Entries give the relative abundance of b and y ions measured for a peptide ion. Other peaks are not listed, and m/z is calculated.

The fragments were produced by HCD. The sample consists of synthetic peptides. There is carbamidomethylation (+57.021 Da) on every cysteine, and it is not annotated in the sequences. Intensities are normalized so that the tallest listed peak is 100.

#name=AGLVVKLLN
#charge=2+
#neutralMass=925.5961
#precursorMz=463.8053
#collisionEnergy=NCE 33
MZ	relative abundance	label
129.066	10	b2+
242.150	68	b3+
244.166	4	y4++
341.218	22	b4+
440.287	10	b5+
487.324	56	y4+
568.382	2	b6+
586.392	100	y5+
685.461	68	y6+
798.545	6	y7+
855.566	13	y8+
//

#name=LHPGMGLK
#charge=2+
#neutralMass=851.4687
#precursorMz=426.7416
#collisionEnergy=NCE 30
MZ	relative abundance	label
147.113	6	y1+
251.150	73	b2+
260.197	2	y2+
301.670	1	y6++
317.218	7	y3+
370.200	12	y7++
448.259	6	y4+
505.280	8	y5+
593.286	3	b6+
602.333	100	y6+
//

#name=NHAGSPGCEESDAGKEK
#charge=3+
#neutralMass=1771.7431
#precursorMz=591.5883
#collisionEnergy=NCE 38
MZ	relative abundance	label
147.113	14	y1+
252.109	87	b2+
276.155	24	y2+
282.630	15	b6++
311.141	15	b7++
323.146	40	b3+
367.688	6	y7++
380.168	7	b4+
404.250	14	y3+
461.272	38	y4+
467.200	100	b5+
532.309	65	y5+
621.274	54	b7+
647.336	33	y6+
653.783	18	y12++
734.368	61	y7+
781.305	21	b8+
863.411	45	y8+
910.347	13	b9+
992.453	26	y9+
1152.484	7	y10+
1209.505	8	y11+
//

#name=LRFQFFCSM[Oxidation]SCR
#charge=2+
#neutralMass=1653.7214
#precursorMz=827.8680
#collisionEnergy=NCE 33
MZ	relative abundance	label
175.119	100	y1+
270.192	50	b2+
335.150	22	y2+
417.261	19	b3+
422.182	33	y3+
545.319	27	b4+
692.388	25	b5+
839.456	39	b6+
963.348	23	y7+
999.487	41	b7+
1086.519	31	b8+
1110.417	47	y8+
1385.544	28	y10+
//

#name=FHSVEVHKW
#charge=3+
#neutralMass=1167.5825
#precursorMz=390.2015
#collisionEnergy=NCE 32
MZ	relative abundance	label
205.097	25	y1+
235.629	27	y3++
285.135	100	b2+
285.163	12	y4++
333.192	77	y2+
372.167	33	b3+
442.735	8	y7++
470.251	50	y3+
511.264	11	y8++
569.319	14	y4+
600.278	13	b5+
698.362	30	y5+
//

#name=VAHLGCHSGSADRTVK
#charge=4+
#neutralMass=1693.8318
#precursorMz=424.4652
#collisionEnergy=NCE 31
MZ	relative abundance	label
147.113	59	y1+
171.113	33	b2+
246.181	7	y2+
252.169	19	y4++
308.172	71	b3+
345.201	7	y6++
347.229	7	y3+
353.184	21	y10+++
388.187	11	b7++
388.717	17	y7++
406.528	12	y11+++
417.227	42	y8++
421.256	10	b4+
425.535	41	y12+++
431.703	8	b8++
450.211	5	b13+++
460.214	33	b9++
460.743	100	y9++
463.230	55	y13+++
478.277	4	b5+
483.893	23	b14+++
503.330	25	y4+
503.730	2	b10++
508.916	73	y14+++
516.916	2	b15+++
529.273	49	y10++
532.595	25	y15+++
539.248	11	b11++
609.288	11	y11++
618.357	18	y5+
637.799	82	y12++
638.308	63	b6+
689.394	29	y6+
694.341	63	y13++
725.336	5	b14++
775.367	7	b7+
776.426	26	y7+
833.448	60	y8+
920.480	56	y9+
1057.538	5	y10+
//

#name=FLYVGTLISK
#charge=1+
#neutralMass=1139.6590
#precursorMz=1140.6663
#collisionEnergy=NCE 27
MZ	relative abundance	label
424.223	27	b3+
460.313	40	y4+
523.292	17	b4+
561.361	29	y5+
580.313	8	b5+
618.382	86	y6+
681.361	36	b6+
717.451	42	y7+
794.445	100	b7+
880.514	48	y8+
907.529	77	b8+
994.561	20	b9+
//

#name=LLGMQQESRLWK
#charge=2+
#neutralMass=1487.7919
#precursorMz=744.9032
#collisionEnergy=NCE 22
MZ	relative abundance	label
147.113	20	y1+
631.819	100	y10++
671.850	40	b11++
688.361	20	y11++
1156.614	40	b10+
1342.694	20	b11+
//

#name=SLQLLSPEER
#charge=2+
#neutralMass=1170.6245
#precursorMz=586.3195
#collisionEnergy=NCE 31
MZ	relative abundance	label
175.119	13	y1+
201.123	28	b2+
304.162	10	y2+
309.148	3	y5++
329.182	49	b3+
433.204	2	y3+
442.266	20	b4+
530.257	49	y4+
555.350	3	b5+
617.289	100	y5+
730.373	85	y6+
843.457	66	y7+
971.516	23	y8+
//

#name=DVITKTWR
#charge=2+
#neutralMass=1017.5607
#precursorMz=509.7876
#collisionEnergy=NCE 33
MZ	relative abundance	label
175.119	11	y1+
215.103	36	b2+
295.674	4	y4++
328.187	6	b3+
346.198	12	y5++
361.198	3	y2+
402.740	30	y6++
452.274	7	y7++
462.246	26	y3+
590.341	35	y4+
691.389	100	y5+
804.473	61	y6+
//

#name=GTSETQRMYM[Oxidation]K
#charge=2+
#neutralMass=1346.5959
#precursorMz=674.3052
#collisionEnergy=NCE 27
MZ	relative abundance	label
147.113	50	y1+
294.148	50	y2+
595.271	100	y9++
973.459	50	y7+
1054.462	100	b9+
1201.498	100	b10+
//

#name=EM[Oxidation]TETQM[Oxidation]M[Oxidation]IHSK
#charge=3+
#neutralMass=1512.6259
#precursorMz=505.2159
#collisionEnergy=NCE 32
MZ	relative abundance	label
147.113	24	y1+
234.145	100	y2+
277.085	19	b2+
316.165	10	y5++
371.204	76	y3+
389.683	15	y6++
453.712	19	y7++
484.288	31	y4+
504.236	88	y8++
568.757	24	y9++
619.281	54	y10++
631.323	34	y5+
692.799	4	y11++
778.359	57	y6+
906.417	12	y7+
1007.465	16	y8+
//

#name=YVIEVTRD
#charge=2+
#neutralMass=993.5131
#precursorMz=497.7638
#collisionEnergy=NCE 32
MZ	relative abundance	label
263.139	24	b2+
290.146	2	y2+
366.698	2	y6++
376.223	2	b3+
391.194	9	y3+
490.262	26	y4+
619.305	45	y5+
732.389	100	y6+
831.457	9	y7+
//

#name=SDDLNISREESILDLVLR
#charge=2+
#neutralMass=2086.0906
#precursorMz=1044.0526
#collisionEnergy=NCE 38
MZ	relative abundance	label
175.119	49	y1+
203.066	6	b2+
288.203	8	y2+
318.093	37	b3+
387.271	6	y3+
431.177	8	b4+
500.355	100	y4+
545.220	10	b5+
615.382	8	y5+
623.781	4	b11++
658.304	7	b6+
671.888	2	y11++
715.404	4	y12++
728.466	6	y6+
771.946	4	y13++
794.378	3	b14++
828.968	3	y14++
841.551	4	y7+
885.510	68	y15++
901.437	6	b8+
928.583	15	y8+
943.023	50	y16++
1030.480	3	b9+
1057.625	10	y9+
1159.523	7	b10+
1186.668	11	y10+
1246.555	7	b11+
1359.639	6	b12+
1472.723	1	b13+
1587.750	23	b14+
//